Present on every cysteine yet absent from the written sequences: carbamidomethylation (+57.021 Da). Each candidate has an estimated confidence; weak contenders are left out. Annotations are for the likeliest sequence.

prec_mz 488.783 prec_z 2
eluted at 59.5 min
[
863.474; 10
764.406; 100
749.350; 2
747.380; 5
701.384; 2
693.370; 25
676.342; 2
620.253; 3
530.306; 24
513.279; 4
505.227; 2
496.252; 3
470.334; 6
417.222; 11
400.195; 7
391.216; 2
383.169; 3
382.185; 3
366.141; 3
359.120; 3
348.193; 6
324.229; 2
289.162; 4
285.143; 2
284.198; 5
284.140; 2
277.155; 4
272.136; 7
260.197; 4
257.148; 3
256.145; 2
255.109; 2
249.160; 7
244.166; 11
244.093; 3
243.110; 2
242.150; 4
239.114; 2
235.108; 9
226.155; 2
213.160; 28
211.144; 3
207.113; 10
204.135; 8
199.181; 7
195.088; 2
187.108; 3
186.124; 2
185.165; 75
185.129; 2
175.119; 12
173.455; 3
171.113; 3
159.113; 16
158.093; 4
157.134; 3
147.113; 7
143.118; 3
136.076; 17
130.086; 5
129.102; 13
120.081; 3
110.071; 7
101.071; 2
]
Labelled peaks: y1 175.119, y2 289.162, y3 417.222, y4 530.306, y5 693.370, y6 764.406, y7 863.474, b2 213.160, b3 284.198, y1-NH3 158.093, y2-NH3 272.136, y3-NH3 400.195, y4-NH3 513.279, y5-NH3 676.342, y6-NH3 747.380, a2 185.165, int(VA-CO) 143.118, int(VA) 171.113, int(AY-CO) 207.113, int(AY) 235.108, int(LQ) 242.150, int(QN) 243.110, int(YL-CO) 249.160, int(YL) 277.155, int(AYL) 348.193, imm Q 101.071, imm Y 136.076
Assignment: LVAYLQNR (99%)
Modified residues: none | Intensity explained: 72% | Bonds covered: 7 of 7 | Protein's organism: Fusobacterium nucleatum | Precursor neutral mass: 975.551 Da

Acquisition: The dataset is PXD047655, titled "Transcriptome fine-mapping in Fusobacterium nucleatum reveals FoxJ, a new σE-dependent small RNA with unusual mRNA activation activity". The biological material was derived from Fusobacterium nucleatum subsp. nucleatum ATCC 23726. Conditions of this sample: strain: ATCC 23726; material: cells; genome: NZ_CP028109.1. Peptides were generated by digestion with trypsin. Acquired on Orbitrap Fusion with HCD.